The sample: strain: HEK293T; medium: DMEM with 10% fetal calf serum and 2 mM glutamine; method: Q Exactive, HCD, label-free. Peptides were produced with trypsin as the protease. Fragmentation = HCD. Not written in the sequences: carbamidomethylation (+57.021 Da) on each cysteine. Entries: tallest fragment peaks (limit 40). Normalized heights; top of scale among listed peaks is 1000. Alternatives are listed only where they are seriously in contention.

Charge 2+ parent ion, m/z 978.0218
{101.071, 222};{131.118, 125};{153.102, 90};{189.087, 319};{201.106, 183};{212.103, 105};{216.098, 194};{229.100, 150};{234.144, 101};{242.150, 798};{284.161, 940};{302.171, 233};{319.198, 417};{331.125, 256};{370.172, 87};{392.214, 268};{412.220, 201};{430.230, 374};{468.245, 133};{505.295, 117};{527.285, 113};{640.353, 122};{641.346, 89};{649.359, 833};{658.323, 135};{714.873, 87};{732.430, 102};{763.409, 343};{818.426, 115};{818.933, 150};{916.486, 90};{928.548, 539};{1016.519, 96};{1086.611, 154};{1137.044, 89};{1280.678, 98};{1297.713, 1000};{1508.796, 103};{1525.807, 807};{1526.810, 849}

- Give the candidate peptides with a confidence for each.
  STLQPMPNGTPVNLLGTSK - almost certain

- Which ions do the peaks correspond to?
  101.071 (Imm-Q); 189.087 (b2); 201.106 (int. PM-28); 212.103 (int. PN); 229.100 (int. PM); 234.144 (y2); 242.150 (int. LQ); 284.161 (b3-18); 302.171 (b3); 370.172 (int. PNGT); 392.214 (y4); 412.220 (b4-18); 430.230 (b4); 505.295 (y5); 527.285 (b5); 640.353 (y13-18^2+); 649.359 (y13^2+); 658.323 (b6); 714.873 (y14^2+); 732.430 (y7); 763.409 (y15^2+); 818.426 (y16-18^2+); 818.933 (y16-18^2+ iso1); 928.548 (y9); 1086.611 (y11); 1280.678 (y13-17); 1297.713 (y13); 1525.807 (y15); 1526.810 (y15 iso1)